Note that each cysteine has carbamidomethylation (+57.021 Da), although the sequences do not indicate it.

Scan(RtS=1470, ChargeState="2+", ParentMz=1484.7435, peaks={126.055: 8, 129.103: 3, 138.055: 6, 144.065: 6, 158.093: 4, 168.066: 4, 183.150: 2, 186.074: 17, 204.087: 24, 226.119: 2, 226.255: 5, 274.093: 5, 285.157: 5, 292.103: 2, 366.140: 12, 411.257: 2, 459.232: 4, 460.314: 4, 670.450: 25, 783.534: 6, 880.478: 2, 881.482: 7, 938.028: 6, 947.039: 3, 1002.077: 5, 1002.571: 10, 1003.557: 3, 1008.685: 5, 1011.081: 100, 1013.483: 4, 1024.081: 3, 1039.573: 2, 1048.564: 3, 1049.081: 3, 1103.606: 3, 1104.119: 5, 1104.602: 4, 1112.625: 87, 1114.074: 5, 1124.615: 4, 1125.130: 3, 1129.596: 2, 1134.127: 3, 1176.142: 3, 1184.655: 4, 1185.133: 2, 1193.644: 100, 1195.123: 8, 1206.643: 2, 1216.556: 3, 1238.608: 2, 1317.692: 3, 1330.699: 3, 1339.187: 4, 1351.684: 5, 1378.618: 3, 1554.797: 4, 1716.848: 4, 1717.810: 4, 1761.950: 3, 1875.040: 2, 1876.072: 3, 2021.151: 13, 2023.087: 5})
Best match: SSRQPQSQNPKLPLSILK and O-linked sugar of composition HexNAc1Hex1NeuAc2 (+947.323 Da), position not fixed by the fragments
Confidence: 0.90
Peaks accounted for: 1011.081 = Y0(2+); 1112.625 = Y1(2+); 670.450 = y(6); 204.087 = HexNAc oxonium; 186.074 = HexNAc-H2O oxonium; 2021.151 = Y0; 366.140 = HexHexNAc oxonium; 881.482 = b(16)(2+); 138.055 = HexNAc fragment oxonium; 938.028 = b(17)(2+); 783.534 = y(7); 144.065 = HexNAc fragment oxonium; 1008.685 = y(9); 274.093 = NeuAc-H2O oxonium; 459.232 = b(4); 1013.483 = b(9); 460.314 = y(4); 168.066 = HexNAc-2H2O oxonium; 129.103 = y(1)-H2O; 1761.950 = b(16); 226.119 = internal QP; 292.103 = NeuAc oxonium; 1875.040 = b(17); 1238.608 = b(11); 411.257 = internal LPLS

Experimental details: Proteolysis: trypsin. Analysis was carried out on Orbitrap Exploris 480.